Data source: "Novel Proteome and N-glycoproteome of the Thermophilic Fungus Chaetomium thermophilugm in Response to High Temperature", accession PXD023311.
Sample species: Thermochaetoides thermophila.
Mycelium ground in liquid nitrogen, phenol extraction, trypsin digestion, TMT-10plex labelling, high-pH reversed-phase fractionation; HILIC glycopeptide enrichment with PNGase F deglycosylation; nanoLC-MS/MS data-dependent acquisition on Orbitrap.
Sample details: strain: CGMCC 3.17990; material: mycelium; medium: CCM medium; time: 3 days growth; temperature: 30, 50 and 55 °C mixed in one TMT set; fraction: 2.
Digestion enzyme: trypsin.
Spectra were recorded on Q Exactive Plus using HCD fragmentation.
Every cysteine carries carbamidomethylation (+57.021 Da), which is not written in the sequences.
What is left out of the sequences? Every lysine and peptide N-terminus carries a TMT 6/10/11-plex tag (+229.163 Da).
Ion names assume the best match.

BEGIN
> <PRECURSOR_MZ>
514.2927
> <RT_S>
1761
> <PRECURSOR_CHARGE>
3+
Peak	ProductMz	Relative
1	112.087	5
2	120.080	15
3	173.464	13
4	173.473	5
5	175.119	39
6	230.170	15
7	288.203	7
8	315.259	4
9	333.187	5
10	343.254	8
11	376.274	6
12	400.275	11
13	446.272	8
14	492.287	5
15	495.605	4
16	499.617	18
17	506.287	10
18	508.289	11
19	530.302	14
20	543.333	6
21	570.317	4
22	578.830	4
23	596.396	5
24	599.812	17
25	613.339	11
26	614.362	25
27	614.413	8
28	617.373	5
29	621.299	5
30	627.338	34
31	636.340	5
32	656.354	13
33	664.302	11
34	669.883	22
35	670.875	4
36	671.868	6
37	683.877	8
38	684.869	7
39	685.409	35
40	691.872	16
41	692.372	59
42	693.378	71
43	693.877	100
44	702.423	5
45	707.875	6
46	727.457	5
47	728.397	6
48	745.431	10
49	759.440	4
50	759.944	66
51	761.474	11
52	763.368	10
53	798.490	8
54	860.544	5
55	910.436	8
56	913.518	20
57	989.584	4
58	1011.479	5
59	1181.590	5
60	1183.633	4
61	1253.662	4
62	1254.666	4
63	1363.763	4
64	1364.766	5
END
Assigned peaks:
- 175.119: y1
- 288.203: y2
- 530.302: y4
- 599.812: y10++
- 343.254: b1
- 400.275: b2
- 761.474: b5
- 860.544: b6
- 1253.662: b9
- 664.302: y5-NH3
- 763.368: y6-NH3
- 910.436: y7-NH3
- 1011.479: y8-NH3
- 1181.590: y10-NH3
- 596.396: b4-H2O
- 315.259: a1
- 508.289: p-H2O+++
- 112.087: imm. R-NH3
- 120.080: imm. F
- 230.170: tag ion
- 1254.666: b9 isotope
Rank 1: LGITFVEQNIR with a sodium ion in place of a proton (+21.982 Da); the site is not settled
Conf.: strong, 90%
From protein: Putative bifunctional purine biosynthesis protein (CTHT_0057880, G0SCN7); Organism: Chaetomium thermophilum